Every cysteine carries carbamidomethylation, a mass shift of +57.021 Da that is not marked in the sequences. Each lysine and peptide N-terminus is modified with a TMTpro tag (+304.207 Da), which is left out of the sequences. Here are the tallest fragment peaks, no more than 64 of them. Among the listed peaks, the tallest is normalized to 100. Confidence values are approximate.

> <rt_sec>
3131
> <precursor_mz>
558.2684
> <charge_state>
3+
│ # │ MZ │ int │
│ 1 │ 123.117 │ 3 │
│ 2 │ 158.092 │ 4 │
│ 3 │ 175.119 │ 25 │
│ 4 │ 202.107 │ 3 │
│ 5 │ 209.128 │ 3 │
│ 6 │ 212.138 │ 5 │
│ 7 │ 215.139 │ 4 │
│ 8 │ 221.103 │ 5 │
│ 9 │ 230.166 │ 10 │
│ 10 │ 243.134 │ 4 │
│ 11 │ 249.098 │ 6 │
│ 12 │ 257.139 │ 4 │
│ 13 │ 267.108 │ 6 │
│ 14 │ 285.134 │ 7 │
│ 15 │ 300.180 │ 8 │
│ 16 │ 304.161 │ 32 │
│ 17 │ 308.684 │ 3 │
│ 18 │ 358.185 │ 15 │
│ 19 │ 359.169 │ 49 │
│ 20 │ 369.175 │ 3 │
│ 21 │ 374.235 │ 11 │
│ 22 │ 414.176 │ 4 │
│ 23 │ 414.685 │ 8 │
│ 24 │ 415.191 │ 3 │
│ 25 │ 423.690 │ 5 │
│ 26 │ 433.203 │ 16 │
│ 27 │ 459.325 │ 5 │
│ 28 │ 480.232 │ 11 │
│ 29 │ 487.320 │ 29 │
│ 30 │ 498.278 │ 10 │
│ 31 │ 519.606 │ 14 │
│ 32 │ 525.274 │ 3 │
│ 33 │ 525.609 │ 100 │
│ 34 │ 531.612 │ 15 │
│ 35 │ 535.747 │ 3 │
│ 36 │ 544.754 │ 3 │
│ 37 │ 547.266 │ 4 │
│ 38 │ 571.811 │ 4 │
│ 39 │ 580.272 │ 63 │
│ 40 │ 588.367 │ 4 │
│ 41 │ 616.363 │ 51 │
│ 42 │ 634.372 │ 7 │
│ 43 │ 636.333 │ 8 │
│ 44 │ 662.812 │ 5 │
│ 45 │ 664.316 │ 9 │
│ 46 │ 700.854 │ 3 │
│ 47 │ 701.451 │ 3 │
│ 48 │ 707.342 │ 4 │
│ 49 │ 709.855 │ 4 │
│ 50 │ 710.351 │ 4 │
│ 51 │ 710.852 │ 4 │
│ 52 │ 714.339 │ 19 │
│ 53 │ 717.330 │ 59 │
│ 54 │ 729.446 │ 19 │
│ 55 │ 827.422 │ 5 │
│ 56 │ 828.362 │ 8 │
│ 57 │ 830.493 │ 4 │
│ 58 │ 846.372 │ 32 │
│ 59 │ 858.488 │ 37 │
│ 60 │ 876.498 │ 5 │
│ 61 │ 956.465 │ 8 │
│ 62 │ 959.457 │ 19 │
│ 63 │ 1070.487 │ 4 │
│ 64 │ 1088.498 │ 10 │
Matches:
1) S(+79.97)IELEHFEER - high
Calculated monoisotopic mass: 1671.7830 Da
Matched intensity: 81%
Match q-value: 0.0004
Protein match: Serine/threonine-protein kinase DCLK2 (DCLK2, Q8N568)
Location: 6-15
Measured neutral mass: 1671.783 Da
Residues the ladder does not order: S1-I2
Peak identities:
525.609,p-H3PO4+++
580.272,y4
717.330,y5
616.363,b3-H3PO4
359.169,y5++
858.488,b5-H3PO4
846.372,y6
304.161,y2
487.320,b2-H3PO4
175.119,y1
714.339,b3
959.457,y7
729.446,b4-H3PO4
433.203,y3
480.232,y7++
1088.498,y8
498.278,b6-H3PO4++
956.465,b5
414.685,y6-H2O++
636.333,b8-H3PO4++
828.362,y6-H2O
285.134,internal HF
249.098,internal EH-H2O
267.108,internal EH
423.690,y6++
827.422,b4
1070.487,y8-H2O
158.092,y1-NH3
414.176,internal EHF
215.139,internal IE-CO
571.811,b7-H3PO4++
257.139,internal HF-CO
547.266,b6++
243.134,internal IE
535.747,y8-H2O++
415.191,y3-H2O
544.754,y8++
700.854,b9-H3PO4++

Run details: Sample: Homo sapiens. Sample details: run type: fraction series; extract: Fe-NTA phosphopeptide enrichment; fraction: 17. Proteolysis: trypsin. Fragmentation was carried out by HCD, with Orbitrap Ascend as the instrument.